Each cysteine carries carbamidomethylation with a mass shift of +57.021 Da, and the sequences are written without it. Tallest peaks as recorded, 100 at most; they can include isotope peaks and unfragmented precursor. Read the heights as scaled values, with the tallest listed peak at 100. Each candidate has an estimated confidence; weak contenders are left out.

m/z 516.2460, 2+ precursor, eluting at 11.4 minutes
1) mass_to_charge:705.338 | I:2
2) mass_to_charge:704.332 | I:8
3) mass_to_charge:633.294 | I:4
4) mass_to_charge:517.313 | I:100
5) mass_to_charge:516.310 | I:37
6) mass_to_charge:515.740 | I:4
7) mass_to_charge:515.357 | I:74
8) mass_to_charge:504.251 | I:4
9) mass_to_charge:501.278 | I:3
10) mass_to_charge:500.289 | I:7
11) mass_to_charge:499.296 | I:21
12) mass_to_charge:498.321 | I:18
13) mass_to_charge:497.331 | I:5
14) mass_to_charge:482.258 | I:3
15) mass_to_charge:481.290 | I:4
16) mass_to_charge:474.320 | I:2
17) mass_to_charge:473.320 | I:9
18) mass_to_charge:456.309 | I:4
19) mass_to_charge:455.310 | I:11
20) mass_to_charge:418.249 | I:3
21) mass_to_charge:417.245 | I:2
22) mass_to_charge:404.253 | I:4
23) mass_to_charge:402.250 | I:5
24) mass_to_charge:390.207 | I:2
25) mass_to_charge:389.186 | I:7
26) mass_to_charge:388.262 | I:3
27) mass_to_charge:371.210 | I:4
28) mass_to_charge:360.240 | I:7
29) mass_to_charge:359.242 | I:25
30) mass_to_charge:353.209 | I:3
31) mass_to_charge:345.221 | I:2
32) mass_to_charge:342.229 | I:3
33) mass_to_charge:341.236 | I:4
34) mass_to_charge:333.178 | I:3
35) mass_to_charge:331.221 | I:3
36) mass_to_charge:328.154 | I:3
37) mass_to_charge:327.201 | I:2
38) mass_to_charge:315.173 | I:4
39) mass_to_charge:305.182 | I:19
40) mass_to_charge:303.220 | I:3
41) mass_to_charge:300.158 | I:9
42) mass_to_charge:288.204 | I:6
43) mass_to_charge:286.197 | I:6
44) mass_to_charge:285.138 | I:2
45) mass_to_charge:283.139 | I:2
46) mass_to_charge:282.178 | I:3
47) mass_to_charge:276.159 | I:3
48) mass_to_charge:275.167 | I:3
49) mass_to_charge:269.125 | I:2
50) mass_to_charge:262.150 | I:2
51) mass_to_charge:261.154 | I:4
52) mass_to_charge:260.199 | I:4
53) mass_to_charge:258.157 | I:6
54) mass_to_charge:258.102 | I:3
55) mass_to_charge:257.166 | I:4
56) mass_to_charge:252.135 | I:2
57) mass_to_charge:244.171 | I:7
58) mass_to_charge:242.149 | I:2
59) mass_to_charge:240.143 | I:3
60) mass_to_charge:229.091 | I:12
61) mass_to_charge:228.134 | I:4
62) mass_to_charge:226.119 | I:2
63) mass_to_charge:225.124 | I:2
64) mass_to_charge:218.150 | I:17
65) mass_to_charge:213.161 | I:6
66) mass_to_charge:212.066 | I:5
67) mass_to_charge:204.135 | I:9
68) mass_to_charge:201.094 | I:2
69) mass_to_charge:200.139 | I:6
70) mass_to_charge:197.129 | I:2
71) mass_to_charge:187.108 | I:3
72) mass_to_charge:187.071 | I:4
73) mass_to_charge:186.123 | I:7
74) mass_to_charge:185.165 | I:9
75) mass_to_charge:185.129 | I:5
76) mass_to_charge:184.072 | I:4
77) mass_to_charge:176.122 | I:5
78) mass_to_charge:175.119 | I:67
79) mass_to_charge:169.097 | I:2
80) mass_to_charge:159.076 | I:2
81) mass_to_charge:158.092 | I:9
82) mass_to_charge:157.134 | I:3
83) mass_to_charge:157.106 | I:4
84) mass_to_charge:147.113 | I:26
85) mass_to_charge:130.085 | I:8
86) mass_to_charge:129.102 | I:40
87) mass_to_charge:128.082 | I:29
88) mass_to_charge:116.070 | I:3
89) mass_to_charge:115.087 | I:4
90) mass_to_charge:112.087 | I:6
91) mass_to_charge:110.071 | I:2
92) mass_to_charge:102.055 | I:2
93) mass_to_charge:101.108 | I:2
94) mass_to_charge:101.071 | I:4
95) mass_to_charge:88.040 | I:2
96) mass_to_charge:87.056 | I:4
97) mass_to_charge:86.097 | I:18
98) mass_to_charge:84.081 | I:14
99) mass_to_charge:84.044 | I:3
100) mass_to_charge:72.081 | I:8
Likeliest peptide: NNVAENQSR (99%)
Molecular formula: C39H66N16O17; Mass error: -1.7 ppm; Share of listed intensity explained: 17%; Bond coverage: 7 of 8
Peak identities: V immonium 72.081 | E-18 immonium 84.044 | a1 87.056 | Q immonium 101.071 | E immonium 102.055 | R-17 immonium 112.087 | y1-18 157.106 | y1-17 158.092 | y1 175.119 | y1 13C 176.122 | b2-17 212.066 | b2 229.091 | y2 262.150 | y3 390.207 | y4 504.251 | y5 633.294 | y6 704.332 | y6 13C 705.338

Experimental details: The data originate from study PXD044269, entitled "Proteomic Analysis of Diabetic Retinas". Sampled organism(s): Mus musculus. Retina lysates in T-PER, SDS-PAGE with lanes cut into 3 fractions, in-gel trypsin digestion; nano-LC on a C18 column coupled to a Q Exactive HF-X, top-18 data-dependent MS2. Sample details: strain: C57BL/6J; material: retina; extract: global proteome (no glycan enrichment). The digest was prepared with trypsin. The peptide ions were fragmented by HCD.